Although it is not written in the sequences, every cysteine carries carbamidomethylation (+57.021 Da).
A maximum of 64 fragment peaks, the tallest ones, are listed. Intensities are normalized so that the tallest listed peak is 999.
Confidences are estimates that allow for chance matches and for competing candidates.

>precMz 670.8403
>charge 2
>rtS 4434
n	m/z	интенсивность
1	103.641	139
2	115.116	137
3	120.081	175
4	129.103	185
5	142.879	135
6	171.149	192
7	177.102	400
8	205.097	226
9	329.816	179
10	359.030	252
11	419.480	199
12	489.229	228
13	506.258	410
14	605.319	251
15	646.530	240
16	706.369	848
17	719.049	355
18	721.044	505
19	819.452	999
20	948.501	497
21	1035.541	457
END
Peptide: GFTSEITVTSNGK, confident
Modifications: none; Theoretical neutral mass: 1339.6620 Da; Precursor error: +3.0 ppm; Explained intensity: 67%; Order taken from the database: G1-F2, T9-K13
Fragment annotation: imm F 120.081; y1-H2O 129.103; a2 177.102; b2 205.097; y5-NH3 489.229; y5 506.258; y6 605.319; y7 706.369; y8 819.452; y9 948.501; y10 1035.541

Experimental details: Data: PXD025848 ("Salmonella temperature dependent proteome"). Organism: Salmonella enterica subsp. enterica serovar Typhimurium str. 14028S. Digested with trypsin. The instrument used was Q Exactive.